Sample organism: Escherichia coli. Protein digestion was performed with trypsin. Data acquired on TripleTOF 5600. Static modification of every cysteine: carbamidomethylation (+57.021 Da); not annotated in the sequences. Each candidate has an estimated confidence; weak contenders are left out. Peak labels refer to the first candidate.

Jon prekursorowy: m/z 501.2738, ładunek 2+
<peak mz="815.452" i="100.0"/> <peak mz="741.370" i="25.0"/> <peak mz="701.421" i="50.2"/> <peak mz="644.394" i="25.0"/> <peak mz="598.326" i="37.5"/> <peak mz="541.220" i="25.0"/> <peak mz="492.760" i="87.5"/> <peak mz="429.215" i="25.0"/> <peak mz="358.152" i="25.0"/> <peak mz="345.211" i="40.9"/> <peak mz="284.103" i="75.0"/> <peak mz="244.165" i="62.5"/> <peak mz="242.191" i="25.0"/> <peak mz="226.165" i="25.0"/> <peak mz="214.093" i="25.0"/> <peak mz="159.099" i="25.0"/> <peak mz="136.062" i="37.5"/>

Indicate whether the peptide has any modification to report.
No.

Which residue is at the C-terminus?
It is lysine (K).

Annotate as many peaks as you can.
244.165 = y2 +PK; 345.211 = y3 +T; 644.394 = y6 +VTV; 701.421 = y7 +G; 815.452 = y8 +N; 358.152 = b3 +WNG; 284.103 = b2-NH3; 741.370 = b7-NH3; 492.760 = prec-NH3^2+

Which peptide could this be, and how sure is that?
WNGVTVTPK
Reliability: near certain